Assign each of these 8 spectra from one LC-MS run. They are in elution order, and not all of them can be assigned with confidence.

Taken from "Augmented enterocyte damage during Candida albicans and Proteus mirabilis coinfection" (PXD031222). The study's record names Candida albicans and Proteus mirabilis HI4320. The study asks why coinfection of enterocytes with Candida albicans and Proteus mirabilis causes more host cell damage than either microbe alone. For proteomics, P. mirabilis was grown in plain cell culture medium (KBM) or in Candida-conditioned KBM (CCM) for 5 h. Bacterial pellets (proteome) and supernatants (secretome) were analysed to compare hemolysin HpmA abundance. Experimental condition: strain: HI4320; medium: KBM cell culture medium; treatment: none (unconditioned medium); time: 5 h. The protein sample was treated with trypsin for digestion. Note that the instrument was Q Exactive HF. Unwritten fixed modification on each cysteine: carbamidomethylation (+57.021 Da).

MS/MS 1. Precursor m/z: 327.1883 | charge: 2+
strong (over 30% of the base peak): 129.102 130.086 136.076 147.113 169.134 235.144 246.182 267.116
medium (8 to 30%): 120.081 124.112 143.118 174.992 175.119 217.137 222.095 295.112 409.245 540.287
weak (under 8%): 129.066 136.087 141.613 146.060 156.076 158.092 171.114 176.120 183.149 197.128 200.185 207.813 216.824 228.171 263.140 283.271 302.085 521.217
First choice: unidentified

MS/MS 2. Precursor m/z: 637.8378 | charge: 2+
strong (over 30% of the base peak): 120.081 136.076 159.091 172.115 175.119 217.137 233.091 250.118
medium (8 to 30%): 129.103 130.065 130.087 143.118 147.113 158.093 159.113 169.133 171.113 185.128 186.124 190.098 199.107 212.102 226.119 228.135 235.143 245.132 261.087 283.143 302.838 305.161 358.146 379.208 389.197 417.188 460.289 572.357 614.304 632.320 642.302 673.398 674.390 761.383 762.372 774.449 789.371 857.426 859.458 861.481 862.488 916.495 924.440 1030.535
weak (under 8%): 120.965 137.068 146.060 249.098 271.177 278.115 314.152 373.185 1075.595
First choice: MINGWTGNILR
Confidence: 80%
Peak identities: y1-NH3 at 158.093; immonium W at 159.091; y1 at 175.119; a2 at 217.137; b2 at 245.132; y2-NH3 at 271.177; y5 at 572.357; y6 at 673.398; y8 at 916.495; y9 at 1030.535

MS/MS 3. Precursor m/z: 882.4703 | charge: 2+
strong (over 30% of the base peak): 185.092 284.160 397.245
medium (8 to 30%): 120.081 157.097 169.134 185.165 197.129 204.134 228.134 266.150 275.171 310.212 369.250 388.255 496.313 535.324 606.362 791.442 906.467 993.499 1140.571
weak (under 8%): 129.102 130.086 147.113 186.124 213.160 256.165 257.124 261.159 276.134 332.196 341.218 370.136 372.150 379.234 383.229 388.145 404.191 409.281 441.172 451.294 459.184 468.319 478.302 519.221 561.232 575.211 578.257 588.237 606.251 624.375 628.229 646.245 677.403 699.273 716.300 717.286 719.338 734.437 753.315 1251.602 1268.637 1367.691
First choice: none found

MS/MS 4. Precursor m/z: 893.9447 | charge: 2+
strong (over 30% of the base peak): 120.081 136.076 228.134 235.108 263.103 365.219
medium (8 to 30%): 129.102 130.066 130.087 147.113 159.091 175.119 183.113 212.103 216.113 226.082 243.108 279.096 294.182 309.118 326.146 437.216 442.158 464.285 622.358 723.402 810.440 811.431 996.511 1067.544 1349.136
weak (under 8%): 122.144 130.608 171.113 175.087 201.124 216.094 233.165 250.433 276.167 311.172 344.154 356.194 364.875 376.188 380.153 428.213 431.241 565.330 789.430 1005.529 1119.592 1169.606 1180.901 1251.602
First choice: no reliable match

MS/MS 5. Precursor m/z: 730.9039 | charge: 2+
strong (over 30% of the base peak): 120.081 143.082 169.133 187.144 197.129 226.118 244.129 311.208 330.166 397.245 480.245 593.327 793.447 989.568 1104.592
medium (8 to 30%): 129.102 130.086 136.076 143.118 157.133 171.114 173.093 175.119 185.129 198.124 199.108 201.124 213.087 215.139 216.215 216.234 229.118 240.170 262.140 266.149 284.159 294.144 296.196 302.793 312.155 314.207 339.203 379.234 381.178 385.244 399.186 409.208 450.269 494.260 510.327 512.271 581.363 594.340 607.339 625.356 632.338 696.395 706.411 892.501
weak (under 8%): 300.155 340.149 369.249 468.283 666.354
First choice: unknown

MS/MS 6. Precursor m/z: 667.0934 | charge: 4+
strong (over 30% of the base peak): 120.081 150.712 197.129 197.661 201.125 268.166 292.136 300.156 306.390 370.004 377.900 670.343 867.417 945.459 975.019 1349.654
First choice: no reliable match

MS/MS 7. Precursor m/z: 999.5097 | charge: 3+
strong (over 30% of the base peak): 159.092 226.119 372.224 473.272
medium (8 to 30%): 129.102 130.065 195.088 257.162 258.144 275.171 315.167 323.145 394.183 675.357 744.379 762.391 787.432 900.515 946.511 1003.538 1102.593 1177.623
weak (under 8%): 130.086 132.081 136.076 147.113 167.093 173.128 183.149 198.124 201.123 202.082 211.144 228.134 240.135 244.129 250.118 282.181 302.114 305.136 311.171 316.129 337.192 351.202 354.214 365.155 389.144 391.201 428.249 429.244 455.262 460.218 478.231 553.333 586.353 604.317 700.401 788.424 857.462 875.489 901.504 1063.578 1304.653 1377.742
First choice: unassigned

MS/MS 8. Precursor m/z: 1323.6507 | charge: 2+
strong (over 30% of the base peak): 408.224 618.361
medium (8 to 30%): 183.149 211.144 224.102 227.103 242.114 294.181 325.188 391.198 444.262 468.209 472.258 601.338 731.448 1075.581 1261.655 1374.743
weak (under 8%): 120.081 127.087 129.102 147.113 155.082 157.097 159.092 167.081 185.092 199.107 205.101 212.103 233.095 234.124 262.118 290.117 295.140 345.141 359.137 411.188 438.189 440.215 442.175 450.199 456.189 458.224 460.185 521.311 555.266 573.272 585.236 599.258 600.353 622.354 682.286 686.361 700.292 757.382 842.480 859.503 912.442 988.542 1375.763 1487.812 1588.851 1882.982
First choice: unidentified